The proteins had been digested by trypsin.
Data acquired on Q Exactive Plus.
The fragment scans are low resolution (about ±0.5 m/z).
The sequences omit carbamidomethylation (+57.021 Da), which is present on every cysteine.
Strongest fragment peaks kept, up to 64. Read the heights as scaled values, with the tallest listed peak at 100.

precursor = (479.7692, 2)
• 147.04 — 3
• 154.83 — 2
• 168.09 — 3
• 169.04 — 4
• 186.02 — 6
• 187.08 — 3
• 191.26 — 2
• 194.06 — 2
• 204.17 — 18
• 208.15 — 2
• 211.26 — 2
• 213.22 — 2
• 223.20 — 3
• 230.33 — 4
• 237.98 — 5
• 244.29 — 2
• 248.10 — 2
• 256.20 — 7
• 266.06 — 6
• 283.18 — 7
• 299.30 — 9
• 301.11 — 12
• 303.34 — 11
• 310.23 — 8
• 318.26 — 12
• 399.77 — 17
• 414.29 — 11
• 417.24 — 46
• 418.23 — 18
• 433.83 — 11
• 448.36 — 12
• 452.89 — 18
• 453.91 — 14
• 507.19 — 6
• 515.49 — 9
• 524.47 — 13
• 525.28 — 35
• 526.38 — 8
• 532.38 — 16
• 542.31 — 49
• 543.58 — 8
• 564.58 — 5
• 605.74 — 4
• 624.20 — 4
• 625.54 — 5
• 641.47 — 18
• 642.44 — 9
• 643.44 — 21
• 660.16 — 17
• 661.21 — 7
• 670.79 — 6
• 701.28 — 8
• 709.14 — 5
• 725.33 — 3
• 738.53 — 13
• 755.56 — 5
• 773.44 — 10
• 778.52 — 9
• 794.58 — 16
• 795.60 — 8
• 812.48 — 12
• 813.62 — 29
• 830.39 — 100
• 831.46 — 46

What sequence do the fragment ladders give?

From precursor m/z 479.7692 and charge 2+, the neutral mass comes to 957.524 Da.

In the y series, reading runs from the C-terminus and begins at water plus a proton (19.018):
y1 147.04: +128.02 = K/Q
y2 204.17: +57.13 = G
y3 318.26: +114.09 = N
y4 417.24: +98.98 = V
y5 532.38: +115.14 = D
y7 773.44: +241.06 = a gap, perhaps K/Q + L/I
y8 830.39: +56.95 = G
Between the last y ion and the whole peptide (MH+): 128.14 = K/Q

b ladder as read from the N-terminus, with a proton (1.007) as the base:
b(n) 299.30: +298.29 = a gap of unknown composition
b(n) 542.31: +243.01 = a gap, perhaps D + K/Q, or E + N, or G + W, or R + S
b(n) 641.47: +99.16 = V
b(n) 812.48: +171.01 = a gap, perhaps G + N
Delta (MH+ - H2O - last b): 128.04 = K/Q

The complement of y 773.44 lies 113.20 from b 299.30: L/I
The complement of y 532.38 lies 127.86 from b 299.30: K/Q

For the matched peptide, KGIQDVNGK, the calculated mass is 957.524 Da. Telling L from I or K from Q takes more than these masses.

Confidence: high
Ion assignments:
  147.04 y(1)
  204.17 y(2)
  318.26 y(3)
  417.24 y(4)
  532.38 y(5)
  773.44 y(7)
  830.39 y(8)
  299.30 b(3)
  542.31 b(5)
  641.47 b(6)
  812.48 b(8)
  301.11 y(3)-NH3
  168.09 b(2)-H2O
  169.04 b(2)-NH3
  525.28 b(5)-NH3
  418.23 y(4)+i
  526.38 b(5)-NH3+i
  642.44 b(6)+i
  831.46 y(8)+i